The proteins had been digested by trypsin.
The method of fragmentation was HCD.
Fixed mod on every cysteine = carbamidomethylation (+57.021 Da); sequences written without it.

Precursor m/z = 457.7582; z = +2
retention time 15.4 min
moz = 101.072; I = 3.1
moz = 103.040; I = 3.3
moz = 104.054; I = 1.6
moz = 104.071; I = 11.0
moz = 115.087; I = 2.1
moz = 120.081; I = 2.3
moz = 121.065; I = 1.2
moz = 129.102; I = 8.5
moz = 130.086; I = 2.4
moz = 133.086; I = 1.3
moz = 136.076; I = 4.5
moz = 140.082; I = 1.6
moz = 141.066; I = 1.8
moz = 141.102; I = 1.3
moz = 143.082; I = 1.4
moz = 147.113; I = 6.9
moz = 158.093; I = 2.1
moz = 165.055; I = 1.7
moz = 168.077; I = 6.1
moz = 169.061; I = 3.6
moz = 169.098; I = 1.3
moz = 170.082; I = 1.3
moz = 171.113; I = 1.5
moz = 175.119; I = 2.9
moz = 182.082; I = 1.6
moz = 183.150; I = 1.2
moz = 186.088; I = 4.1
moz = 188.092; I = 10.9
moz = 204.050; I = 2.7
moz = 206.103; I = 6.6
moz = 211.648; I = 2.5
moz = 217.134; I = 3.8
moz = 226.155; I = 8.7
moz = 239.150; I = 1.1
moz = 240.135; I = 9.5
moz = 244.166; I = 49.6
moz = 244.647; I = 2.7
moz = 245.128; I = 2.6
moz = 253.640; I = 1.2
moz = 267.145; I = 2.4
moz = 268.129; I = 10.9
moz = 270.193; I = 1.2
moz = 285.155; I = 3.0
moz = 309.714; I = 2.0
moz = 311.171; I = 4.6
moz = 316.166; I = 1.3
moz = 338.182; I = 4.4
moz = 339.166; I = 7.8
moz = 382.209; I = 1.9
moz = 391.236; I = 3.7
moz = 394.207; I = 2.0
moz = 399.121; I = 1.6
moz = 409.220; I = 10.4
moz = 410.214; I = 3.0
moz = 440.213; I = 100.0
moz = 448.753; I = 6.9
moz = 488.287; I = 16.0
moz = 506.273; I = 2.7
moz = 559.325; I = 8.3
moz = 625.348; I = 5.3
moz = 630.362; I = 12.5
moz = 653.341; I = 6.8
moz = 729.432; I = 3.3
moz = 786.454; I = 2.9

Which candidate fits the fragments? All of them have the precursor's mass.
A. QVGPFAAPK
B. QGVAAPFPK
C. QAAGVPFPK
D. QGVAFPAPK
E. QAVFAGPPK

Answer: B, QGVAAPFPK.

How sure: confident, 99%
Peak labels: 147.113: y1, 244.166: y2, 391.236: y3, 488.287: y4, 244.647: y4(2+), 559.325: y5, 630.362: y6, 729.432: y7, 786.454: y8, 186.088: b2, 285.155: b3, 129.102: y1-H2O, 130.086: y1-NH3, 226.155: y2-H2O, 168.077: b2-H2O, 169.061: b2-NH3, 267.145: b3-H2O, 268.129: b3-NH3, 338.182: b4-H2O, 339.166: b4-NH3, 409.220: b5-H2O, 506.273: b6-H2O, 653.341: b7-H2O, 101.072: a1, 158.093: a2, 448.753: parent-H2O(2+), 115.087: int. AA-CO, 141.102: int. AP-CO, 143.082: int. AA, 169.098: int. AP, 171.113: int. VA, 217.134: int. PF-CO, 240.135: int. AAP, 245.128: int. PF, 316.166: int. APF, 120.081: imm. F